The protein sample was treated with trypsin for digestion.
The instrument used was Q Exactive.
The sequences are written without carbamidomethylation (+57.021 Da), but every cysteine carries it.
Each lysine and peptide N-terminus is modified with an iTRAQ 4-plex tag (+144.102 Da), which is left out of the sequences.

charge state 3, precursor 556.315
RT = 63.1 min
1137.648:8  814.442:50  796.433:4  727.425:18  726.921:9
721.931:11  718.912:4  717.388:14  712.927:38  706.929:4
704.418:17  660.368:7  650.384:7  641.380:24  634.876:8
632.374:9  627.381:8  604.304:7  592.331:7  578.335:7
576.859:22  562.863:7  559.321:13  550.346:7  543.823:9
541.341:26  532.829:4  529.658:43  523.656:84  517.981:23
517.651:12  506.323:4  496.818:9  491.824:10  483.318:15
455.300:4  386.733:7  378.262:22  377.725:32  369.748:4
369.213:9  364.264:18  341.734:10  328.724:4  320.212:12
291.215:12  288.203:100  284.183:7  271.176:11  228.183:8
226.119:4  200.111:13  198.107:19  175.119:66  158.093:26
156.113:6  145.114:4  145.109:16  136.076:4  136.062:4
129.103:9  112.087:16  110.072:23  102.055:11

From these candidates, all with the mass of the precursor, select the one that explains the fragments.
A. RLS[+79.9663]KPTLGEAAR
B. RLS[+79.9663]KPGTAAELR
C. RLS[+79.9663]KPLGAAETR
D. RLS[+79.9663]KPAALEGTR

B.

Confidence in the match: 99%
Peak labels: 175.12 y1 | 288.20 y2 | 559.32 y5 | 660.37 y6 | 717.39 y7 | 814.44 y8 | 543.82 y9 2+ | 158.09 y1-NH3 | 271.18 y2-NH3 | 796.43 y8-H2O | 578.34 y10-H3PO4 2+ | 634.88 y11-H3PO4 2+ | 483.32 b3-H3PO4 | 378.26 b4-H3PO4 2+ | 455.30 b6-H3PO4 2+ | 541.34 b8-H3PO4 2+ | 576.86 b9-H3PO4 2+ | 641.38 b10-H3PO4 2+ | 523.66 p-H3PO4 3+ | 102.06 imm. E | 112.09 imm. R-NH3 | 145.11 whole tag